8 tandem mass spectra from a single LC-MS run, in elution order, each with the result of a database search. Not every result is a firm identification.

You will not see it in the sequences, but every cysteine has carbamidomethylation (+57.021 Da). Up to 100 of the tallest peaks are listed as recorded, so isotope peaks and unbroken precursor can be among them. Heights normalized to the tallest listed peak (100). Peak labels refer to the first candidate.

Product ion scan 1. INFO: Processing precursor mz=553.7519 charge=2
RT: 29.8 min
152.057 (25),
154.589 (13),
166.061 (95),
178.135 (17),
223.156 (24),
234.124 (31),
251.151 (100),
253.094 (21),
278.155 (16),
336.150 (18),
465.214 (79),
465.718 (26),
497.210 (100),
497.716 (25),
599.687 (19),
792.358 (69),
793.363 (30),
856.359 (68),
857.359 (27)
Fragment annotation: 278.155 is y2 +MK, 856.359 is y8, 497.210 is y9 2+ +H, 251.151 is b2 +IH, 336.150 is b6 2+, 792.358 is y8-CH4SO, 465.214 is y9-CH4SO 2+, 223.156 is a2, 253.094 is internal HD, 465.718 is y9-CH4SO 2+ isotope, 497.716 is y9 2+ isotope, 793.363 is y8-CH4SO isotope, 857.359 is y8 isotope
Shortlist:
  IHDSAM[Oxidation]ASMK - fair
  IHDSAMASM[Oxidation]K - speculative
Positional isomers that this scan does not fully resolve.
Protein match: Bacterial extracellular solute-binding protein, family 7 (SPO2573, Q5LQB9)

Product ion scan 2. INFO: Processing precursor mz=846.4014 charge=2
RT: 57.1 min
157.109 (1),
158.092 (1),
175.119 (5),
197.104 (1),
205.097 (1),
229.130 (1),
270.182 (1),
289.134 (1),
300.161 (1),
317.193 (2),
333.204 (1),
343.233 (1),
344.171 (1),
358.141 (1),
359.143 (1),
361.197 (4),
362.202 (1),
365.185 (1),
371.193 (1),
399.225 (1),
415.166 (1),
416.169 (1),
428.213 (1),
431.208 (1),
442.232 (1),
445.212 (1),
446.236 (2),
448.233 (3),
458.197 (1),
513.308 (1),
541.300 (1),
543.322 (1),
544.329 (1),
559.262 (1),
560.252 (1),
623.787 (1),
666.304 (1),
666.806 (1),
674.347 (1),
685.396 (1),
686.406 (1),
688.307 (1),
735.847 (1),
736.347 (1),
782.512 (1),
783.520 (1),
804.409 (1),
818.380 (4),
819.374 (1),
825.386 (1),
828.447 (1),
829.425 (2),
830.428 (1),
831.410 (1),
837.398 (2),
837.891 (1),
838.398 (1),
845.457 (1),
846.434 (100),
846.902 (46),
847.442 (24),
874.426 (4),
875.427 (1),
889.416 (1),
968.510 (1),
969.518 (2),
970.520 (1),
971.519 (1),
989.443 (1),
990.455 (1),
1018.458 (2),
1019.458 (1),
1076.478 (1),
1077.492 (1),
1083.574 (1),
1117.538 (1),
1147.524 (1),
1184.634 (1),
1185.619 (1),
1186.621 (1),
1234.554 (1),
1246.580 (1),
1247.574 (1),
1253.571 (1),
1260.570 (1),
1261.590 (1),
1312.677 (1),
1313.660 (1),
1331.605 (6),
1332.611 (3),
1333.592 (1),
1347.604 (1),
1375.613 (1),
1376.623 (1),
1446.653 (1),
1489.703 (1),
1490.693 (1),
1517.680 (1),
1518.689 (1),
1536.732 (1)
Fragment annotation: 175.119 is y1 +R, 317.193 is y3 +AA, 446.236 is y4 +E, 674.347 is y6 +VE, 874.426 is y8 +AE, 989.443 is y9 +D, 1076.478 is y10 +S, 1147.524 is y11 +A, 1234.554 is y12 +S, 1331.605 is y13 +P, 666.304 is y13 2+, 205.097 is b2 +FG, 361.197 is b3 +R, 818.380 is b8, 889.416 is b9 +A, 445.212 is b9 2+, 1018.458 is b10 +E, 1117.538 is b11 +V, 559.262 is b11 2+, 1246.580 is b12 +E, 623.787 is b12 2+, 1375.613 is b13 +E, 688.307 is b13 2+, 1446.653 is b14 +A, 1517.680 is b15 +A, 157.109 is y1-H2O, 158.092 is y1-NH3, 229.130 is y2-NH3, 735.847 is y14-NH3 2+, 344.171 is b3-NH3, 333.204 is a3, 837.398 is precursor-H2O 2+, 362.202 is b3 isotope, 666.806 is y13 2+ isotope, 875.427 is y8 isotope, 990.455 is y9 isotope, 1019.458 is b10 isotope, 1247.574 is b12 isotope, 1332.611 is y13 isotope, 1376.623 is b13 isotope, 1518.689 is b15 isotope
Shortlist:
  FGRPSASDAEVEEAAR - firm
Calculated monoisotopic mass: 1690.7911 Da; Protein match: ABC transporter, ATP binding/permease protein (SPO3005, Q5LP45); Order taken from the database: F1-G2

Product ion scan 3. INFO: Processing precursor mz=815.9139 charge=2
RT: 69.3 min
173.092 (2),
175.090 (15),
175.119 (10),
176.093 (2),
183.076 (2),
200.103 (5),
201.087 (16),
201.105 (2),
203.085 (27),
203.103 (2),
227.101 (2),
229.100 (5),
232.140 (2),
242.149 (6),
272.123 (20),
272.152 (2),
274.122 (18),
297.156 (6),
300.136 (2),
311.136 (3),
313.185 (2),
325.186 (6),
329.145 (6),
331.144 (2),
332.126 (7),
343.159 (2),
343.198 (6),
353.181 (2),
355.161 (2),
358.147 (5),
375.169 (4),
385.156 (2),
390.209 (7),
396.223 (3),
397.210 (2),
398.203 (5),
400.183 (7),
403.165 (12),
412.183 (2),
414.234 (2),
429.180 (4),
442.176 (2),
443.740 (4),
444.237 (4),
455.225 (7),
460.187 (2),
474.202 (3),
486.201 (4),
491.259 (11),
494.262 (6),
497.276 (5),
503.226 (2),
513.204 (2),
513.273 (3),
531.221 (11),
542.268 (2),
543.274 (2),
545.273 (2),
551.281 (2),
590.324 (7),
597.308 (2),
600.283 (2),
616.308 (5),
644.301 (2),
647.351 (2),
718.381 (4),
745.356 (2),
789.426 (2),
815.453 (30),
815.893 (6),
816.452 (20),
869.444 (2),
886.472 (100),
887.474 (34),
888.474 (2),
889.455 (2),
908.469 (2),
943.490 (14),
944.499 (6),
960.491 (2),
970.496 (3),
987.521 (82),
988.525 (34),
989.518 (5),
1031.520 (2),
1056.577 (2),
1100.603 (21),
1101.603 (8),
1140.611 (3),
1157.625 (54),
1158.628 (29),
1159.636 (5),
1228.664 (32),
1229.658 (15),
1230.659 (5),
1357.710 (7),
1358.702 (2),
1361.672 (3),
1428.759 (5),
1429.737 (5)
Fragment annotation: 175.119 is y1 +R, 232.140 is y2 +G, 390.209 is y4 +GT, 491.259 is y5 +T, 590.324 is y6 +V, 718.381 is y7 +Q, 789.426 is y8 +A, 886.472 is y9 +P, 443.740 is y9 2+, 987.521 is y10 +T, 494.262 is y10 2+, 1100.603 is y11 +I, 1157.625 is y12 +G, 1228.664 is y13 +A, 1357.710 is y14 +E, 203.085 is b2 +AM, 274.122 is b3 +A, 403.165 is b4 +E, 474.202 is b5 +A, 531.221 is b6 +G, 644.301 is b7 +I, 745.356 is b8 +T, 869.444 is y9-NH3, 970.496 is y10-NH3, 1140.611 is y12-NH3, 385.156 is b4-H2O, 175.090 is a2, 375.169 is a4, 503.226 is a6, 616.308 is a7, 173.092 is internal AE-CO, 183.076 is internal AE-H2O, 200.103 is internal AQ, 201.087 is internal AE, 242.149 is internal AGI, 272.123 is internal AEA, 297.156 is internal PAQ, 329.145 is internal AEAG, 332.126 is internal MAE, 343.198 is internal AGIT, 396.223 is internal PAQV, 398.203 is internal TPAQ, 176.093 is a2 isotope, 887.474 is y9 isotope, 888.474 is y9 2nd isotope, 988.525 is y10 isotope, 1101.603 is y11 isotope, 1158.628 is y12 isotope, 1159.636 is y12 2nd isotope, 1229.658 is y13 isotope, 1230.659 is y13 2nd isotope, 1358.702 is y14 isotope
Shortlist:
  AMAEAGITPAQVTGTGR - firm
Calculated monoisotopic mass: 1629.8145 Da; Protein match: Dihydrolipoyllysine-residue succinyltransferase component of 2-oxoglutarate dehydrogenase complex (sucB, Q5LXC8); Order taken from the database: A1-M2, G14-T15

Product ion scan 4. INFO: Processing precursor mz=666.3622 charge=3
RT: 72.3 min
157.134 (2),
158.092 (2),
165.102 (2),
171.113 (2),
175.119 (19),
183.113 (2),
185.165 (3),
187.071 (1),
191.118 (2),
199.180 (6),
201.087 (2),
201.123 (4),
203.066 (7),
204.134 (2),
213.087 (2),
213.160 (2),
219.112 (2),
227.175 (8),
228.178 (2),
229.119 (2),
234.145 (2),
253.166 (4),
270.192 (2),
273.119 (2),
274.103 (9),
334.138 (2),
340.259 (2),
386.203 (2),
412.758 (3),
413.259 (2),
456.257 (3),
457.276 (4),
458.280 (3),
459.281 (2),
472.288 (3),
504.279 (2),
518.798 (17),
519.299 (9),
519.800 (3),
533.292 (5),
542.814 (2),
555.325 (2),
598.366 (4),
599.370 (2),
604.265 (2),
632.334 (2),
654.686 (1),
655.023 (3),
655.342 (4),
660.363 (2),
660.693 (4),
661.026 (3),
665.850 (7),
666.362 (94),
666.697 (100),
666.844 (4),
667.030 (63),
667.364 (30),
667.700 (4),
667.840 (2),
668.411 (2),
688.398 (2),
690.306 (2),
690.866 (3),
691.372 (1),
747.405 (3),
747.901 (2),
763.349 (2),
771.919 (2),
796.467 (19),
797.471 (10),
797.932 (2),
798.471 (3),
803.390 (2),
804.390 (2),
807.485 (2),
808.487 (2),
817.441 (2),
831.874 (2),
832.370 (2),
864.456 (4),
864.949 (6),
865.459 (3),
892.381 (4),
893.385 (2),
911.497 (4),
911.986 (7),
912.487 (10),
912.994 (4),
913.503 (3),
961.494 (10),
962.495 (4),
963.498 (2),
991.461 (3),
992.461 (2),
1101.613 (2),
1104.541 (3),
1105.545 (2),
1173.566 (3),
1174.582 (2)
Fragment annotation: 175.119 is y1 +R, 504.279 is y4 +TLD, 688.398 is y6 +AI, 817.441 is y7 +E, 961.494 is y9 +GS, 1173.566 is y11 +PD, 864.456 is y16 2+, 270.192 is b2 +LR, 456.257 is b4 +GE, 555.325 is b5 +V, 668.411 is b6 +L, 412.758 is b7 2+ +R, 518.798 is b9 2+ +PD, 655.342 is b12 2+ +GSE, 690.866 is b13 2+ +A, 747.405 is b14 2+ +I, 797.932 is b15 2+ +T, 911.986 is b17 2+ +LD, 158.092 is y1-NH3, 273.119 is y2-NH3, 386.203 is y3-NH3, 253.166 is b2-NH3, 807.485 is b7-NH3, 660.363 is precursor-H2O 3+, 660.693 is precursor-NH3 3+, 666.362 is precursor 3+, 274.103 is internal GSE, 413.259 is b7 2+ isotope, 519.299 is b9 2+ isotope, 519.800 is b9 2+ 2nd isotope, 661.026 is precursor-NH3 3+ isotope, 666.697 is precursor 3+ isotope, 667.030 is precursor 3+ 2nd isotope, 667.364 is precursor 3+ 3rd isotope, 691.372 is b13 2+ isotope, 747.901 is b14 2+ isotope, 808.487 is b7-NH3 isotope, 912.487 is b17 2+ isotope, 912.994 is b17 2+ 2nd isotope, 913.503 is b17 2+ 3rd isotope, 962.495 is y9 isotope, 963.498 is y9 2nd isotope
Shortlist:
  LRGEVLRPDGSEAITLDR - firm
Calculated monoisotopic mass: 1996.0702 Da; Protein match: Porphobilinogen deaminase (hemC, Q5LMB4); Order taken from the database: L1-R2, G3-E4, P8-D9, G10-S11, L16-D17

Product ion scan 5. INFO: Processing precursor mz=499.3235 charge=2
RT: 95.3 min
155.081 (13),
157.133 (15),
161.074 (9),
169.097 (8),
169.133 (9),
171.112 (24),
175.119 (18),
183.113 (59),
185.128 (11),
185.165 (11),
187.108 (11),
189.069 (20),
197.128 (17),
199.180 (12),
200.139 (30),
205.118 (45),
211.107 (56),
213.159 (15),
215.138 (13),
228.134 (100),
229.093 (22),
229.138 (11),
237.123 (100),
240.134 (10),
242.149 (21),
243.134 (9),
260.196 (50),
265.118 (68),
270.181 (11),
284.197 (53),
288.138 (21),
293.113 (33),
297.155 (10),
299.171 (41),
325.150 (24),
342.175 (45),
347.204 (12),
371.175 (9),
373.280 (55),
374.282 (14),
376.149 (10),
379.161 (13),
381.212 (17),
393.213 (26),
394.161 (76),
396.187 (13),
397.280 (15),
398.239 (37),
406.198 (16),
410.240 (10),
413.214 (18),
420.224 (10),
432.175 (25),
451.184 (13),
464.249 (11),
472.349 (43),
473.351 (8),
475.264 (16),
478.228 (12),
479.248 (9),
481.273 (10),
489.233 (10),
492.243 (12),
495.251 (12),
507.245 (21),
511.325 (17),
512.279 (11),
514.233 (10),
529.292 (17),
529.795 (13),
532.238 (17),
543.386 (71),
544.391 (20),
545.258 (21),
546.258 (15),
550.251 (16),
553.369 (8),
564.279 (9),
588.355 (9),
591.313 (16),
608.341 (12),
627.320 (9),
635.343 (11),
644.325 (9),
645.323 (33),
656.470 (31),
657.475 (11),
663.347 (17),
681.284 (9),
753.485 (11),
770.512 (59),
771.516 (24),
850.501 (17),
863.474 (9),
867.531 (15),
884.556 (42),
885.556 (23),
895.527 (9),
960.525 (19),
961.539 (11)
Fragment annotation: 260.196 is y2 +LK, 373.280 is y3 +L, 472.349 is y4 +V, 543.386 is y5 +A, 656.470 is y6 +L, 770.512 is y7 +N, 884.556 is y8 +N, 228.134 is b2 +LN, 342.175 is b3 +N, 753.485 is y7-NH3, 867.531 is y8-NH3, 211.107 is b2-NH3, 325.150 is b3-NH3, 608.341 is b6-NH3, 200.139 is a2, 284.197 is internal LAV, 299.171 is internal NLA, 397.280 is internal LAVL, 398.239 is internal NLAV, 413.214 is internal NNLA, 229.138 is b2 isotope, 374.282 is y3 isotope, 473.351 is y4 isotope, 544.391 is y5 isotope, 657.475 is y6 isotope, 771.516 is y7 isotope, 885.556 is y8 isotope
Shortlist:
  LNNLAVLLK - firm
Calculated monoisotopic mass: 996.6332 Da; Protein match: TPR domain protein (SPO1186, Q5LU72); Order taken from the database: L8-K9

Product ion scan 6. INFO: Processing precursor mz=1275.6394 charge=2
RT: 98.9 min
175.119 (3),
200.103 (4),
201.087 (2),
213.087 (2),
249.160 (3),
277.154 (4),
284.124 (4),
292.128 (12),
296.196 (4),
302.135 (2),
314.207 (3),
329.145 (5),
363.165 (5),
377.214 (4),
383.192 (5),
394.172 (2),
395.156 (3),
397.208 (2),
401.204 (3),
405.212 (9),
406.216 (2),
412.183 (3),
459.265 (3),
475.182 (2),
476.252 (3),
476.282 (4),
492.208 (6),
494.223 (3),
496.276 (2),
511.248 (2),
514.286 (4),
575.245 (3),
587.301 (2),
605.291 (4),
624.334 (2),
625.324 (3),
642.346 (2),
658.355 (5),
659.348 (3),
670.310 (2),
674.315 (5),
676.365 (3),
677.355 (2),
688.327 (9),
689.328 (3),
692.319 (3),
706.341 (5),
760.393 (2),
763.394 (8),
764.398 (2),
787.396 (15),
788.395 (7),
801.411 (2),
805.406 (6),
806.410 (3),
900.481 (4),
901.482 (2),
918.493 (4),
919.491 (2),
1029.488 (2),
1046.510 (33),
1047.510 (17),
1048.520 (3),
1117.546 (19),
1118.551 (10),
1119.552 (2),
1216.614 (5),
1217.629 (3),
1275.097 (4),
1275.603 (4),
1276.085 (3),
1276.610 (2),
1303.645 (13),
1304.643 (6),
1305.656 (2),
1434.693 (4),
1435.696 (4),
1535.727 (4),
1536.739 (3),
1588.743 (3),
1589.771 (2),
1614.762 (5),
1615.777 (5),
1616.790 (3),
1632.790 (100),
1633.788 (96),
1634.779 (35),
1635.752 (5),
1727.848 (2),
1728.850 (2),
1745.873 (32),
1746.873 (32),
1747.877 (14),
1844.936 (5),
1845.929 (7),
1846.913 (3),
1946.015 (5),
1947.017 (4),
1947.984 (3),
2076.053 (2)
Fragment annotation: 175.119 is y1 +R, 377.214 is y3 +TT, 476.282 is y4 +V, 676.365 is y6 +AE, 763.394 is y7 +S, 1046.510 is y10 +PGE, 1117.546 is y11 +A, 1216.614 is y12 +V, 1303.645 is y13 +S, 1434.693 is y14 +M, 1535.727 is y15 +T, 1632.790 is y16 +P, 1745.873 is y17 +L, 1844.936 is y18 +V, 277.154 is b2 +IY, 405.212 is b3 +Q, 476.252 is b4 +A, 605.291 is b5 +E, 706.341 is b6 +T, 805.406 is b7 +V, 918.493 is b8 +L, 658.355 is y6-H2O, 1029.488 is y10-NH3, 1614.762 is y16-H2O, 1727.848 is y17-H2O, 688.327 is b6-H2O, 787.396 is b7-H2O, 900.481 is b8-H2O, 249.160 is a2, 200.103 is internal QA, 201.087 is internal AE, 284.124 is internal PGE, 292.128 is internal YQ, 296.196 is internal TVL-H2O, 302.135 is internal AET, 314.207 is internal TVL, 329.145 is internal QAE, 363.165 is internal YQA, 401.204 is internal AETV, 492.208 is internal YQAE, 406.216 is b3 isotope, 689.328 is b6-H2O isotope, 764.398 is y7 isotope, 788.395 is b7-H2O isotope, 806.410 is b7 isotope, 901.482 is b8-H2O isotope, 919.491 is b8 isotope, 1047.510 is y10 isotope, 1048.520 is y10 2nd isotope, 1118.551 is y11 isotope, 1119.552 is y11 2nd isotope, 1304.643 is y13 isotope, 1305.656 is y13 2nd isotope, 1435.696 is y14 isotope, 1536.739 is y15 isotope, 1615.777 is y16-H2O isotope, 1616.790 is y16-H2O 2nd isotope, 1633.788 is y16 isotope, 1634.779 is y16 2nd isotope, 1728.850 is y17-H2O isotope, 1746.873 is y17 isotope, 1747.877 is y17 2nd isotope, 1845.929 is y18 isotope
Shortlist:
  IYQAETVLPTMSVAPGESAEVTTR - firm
Calculated monoisotopic mass: 2549.2683 Da; Protein match: Membrane protein insertase YidC (yidC, Q5LW11); Order taken from the database: I1-Y2, P15-E17, A19-E20

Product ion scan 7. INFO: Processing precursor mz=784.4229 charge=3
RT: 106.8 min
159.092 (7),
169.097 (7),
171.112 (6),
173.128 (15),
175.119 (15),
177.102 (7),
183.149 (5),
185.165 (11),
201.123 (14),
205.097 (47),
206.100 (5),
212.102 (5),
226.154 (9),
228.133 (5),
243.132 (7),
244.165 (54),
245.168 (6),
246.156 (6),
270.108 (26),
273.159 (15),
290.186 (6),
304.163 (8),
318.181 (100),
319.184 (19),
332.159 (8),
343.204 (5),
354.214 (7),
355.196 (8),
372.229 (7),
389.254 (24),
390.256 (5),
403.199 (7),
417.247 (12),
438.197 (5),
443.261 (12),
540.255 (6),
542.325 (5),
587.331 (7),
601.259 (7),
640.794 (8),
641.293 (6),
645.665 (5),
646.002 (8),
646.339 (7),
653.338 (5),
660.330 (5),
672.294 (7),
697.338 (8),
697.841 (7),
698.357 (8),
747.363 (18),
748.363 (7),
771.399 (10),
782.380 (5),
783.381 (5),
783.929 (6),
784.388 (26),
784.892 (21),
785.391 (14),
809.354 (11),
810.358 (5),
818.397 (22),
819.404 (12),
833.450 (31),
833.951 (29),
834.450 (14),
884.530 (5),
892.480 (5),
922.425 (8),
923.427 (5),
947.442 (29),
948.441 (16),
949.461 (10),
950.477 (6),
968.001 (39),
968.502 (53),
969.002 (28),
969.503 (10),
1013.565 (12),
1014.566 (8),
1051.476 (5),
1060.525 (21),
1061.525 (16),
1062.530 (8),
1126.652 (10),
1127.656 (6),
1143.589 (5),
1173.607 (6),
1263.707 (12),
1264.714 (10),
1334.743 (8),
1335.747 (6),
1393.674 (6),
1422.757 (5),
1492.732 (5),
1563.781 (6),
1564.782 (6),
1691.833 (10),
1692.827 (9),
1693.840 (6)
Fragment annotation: 244.165 is y2 +PK, 372.229 is y3 +Q, 443.261 is y4 +A, 542.325 is y5 +V, 884.530 is y8 +TQL, 1013.565 is y9 +E, 1126.652 is y10 +I, 1263.707 is y11 +H, 1334.743 is y12 +A, 833.450 is y15 2+ +PAY, 968.001 is y18 2+ +PGD, 205.097 is b2 +FG, 318.181 is b3 +L, 417.247 is b4 +V, 226.154 is y2-H2O, 354.214 is y3-H2O, 355.196 is y3-NH3, 177.102 is a2, 290.186 is a3, 389.254 is a4, 270.108 is internal PGD, 332.159 is internal PAY, 403.199 is internal PAYA, 438.197 is internal PGDPA, 540.255 is internal PAYAH, 601.259 is internal PGDPAY, 653.338 is internal PAYAHI, 206.100 is b2 isotope, 245.168 is y2 isotope, 319.184 is b3 isotope, 390.256 is a4 isotope, 833.951 is y15 2+ isotope, 834.450 is y15 2+ 2nd isotope, 968.502 is y18 2+ isotope, 969.002 is y18 2+ 2nd isotope, 969.503 is y18 2+ 3rd isotope, 1014.566 is y9 isotope, 1127.656 is y10 isotope, 1264.714 is y11 isotope, 1335.747 is y12 isotope
Shortlist:
  FGLVPGDPAYAHIETQLVAQPK - good
Calculated monoisotopic mass: 2350.2321 Da; Protein match: Hydrolase, alpha/beta fold family (SPO1499, Q5LTB5); Order taken from the database: F1-G2, P5-D7, P8-Y10, T15-L17, P21-K22

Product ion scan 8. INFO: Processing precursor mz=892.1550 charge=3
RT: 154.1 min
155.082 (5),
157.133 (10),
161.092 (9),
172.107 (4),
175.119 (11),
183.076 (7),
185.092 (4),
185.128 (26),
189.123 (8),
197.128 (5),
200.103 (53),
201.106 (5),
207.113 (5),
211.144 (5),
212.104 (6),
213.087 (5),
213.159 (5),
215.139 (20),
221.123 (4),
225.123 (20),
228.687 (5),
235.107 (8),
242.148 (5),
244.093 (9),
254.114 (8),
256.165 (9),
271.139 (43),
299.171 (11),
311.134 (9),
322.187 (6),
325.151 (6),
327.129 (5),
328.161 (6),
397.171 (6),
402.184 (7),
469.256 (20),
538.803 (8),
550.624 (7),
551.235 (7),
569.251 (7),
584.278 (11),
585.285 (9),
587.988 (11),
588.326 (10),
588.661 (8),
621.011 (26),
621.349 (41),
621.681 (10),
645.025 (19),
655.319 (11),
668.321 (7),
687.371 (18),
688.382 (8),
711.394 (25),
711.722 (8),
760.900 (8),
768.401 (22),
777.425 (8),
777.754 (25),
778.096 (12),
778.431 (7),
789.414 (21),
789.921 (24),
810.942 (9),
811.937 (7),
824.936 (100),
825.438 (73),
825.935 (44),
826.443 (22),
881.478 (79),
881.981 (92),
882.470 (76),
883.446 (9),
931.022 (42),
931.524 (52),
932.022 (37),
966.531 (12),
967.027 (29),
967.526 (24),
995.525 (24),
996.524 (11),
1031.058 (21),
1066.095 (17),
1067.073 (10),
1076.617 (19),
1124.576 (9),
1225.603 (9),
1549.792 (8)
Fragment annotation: 161.092 is y2 +AA, 1076.617 is b10, 538.803 is b10 2+, 687.371 is b13 2+ +PEA, 760.900 is b14 2+ +F, 789.414 is b15 2+ +G, 824.936 is b16 2+ +A, 881.478 is b17 2+ +I, 931.022 is b18 2+ +V, 966.531 is b19 2+ +A, 1066.095 is b21 2+ +QA, 256.165 is y3-H2O, 211.144 is b2-NH3, 242.148 is internal GAI, 271.139 is internal AQA, 299.171 is internal VAQ, 328.161 is internal QAQ, 789.921 is b15 2+ isotope, 825.438 is b16 2+ isotope, 825.935 is b16 2+ 2nd isotope, 826.443 is b16 2+ 3rd isotope, 881.981 is b17 2+ isotope, 931.524 is b18 2+ isotope, 932.022 is b18 2+ 2nd isotope
Shortlist:
  KVLADLAVHEPEAFGAIVAQAQAALAA - good
Calculated monoisotopic mass: 2673.4490 Da; Protein match: Large ribosomal subunit protein bL20 (rplT, Q5LMG5); Order taken from the database: K1-E10, P11-A13, Q20-A21, Q22-L25
Apparently also in the isolation window: ELDGATVCIQTGTTTELNLADFFR, 3+, precursor 891.44. Ions: 175.119 is y1, 322.187 is y2, 469.256 is y3, 584.278 is y4, 655.319 is y5, 768.401 is y6, 995.525 is y8, 1124.576 is y9

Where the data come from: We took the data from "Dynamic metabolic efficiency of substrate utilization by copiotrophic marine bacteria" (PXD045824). Species in the dataset: Alteromonas macleodii and Ruegeria pomeroyi DSS-3. Two copiotrophic marine bacteria, Ruegeria pomeroyi DSS-3 and Alteromonas macleodii MIT1002, were grown in batch culture on glucose, acetate, or both at equal carbon equivalents. Growth, uptake, respiration and gene and protein expression were followed through the growth cycle to understand determinants of bacterial growth and carbon use efficiency. Proteomes of biological triplicates were measured by label-free LC-MS/MS. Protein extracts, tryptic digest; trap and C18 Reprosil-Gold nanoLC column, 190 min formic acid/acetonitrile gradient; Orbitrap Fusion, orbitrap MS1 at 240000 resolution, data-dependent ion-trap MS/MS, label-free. Enzymatic digestion was performed using trypsin. The instrument in this experiment was Orbitrap Fusion.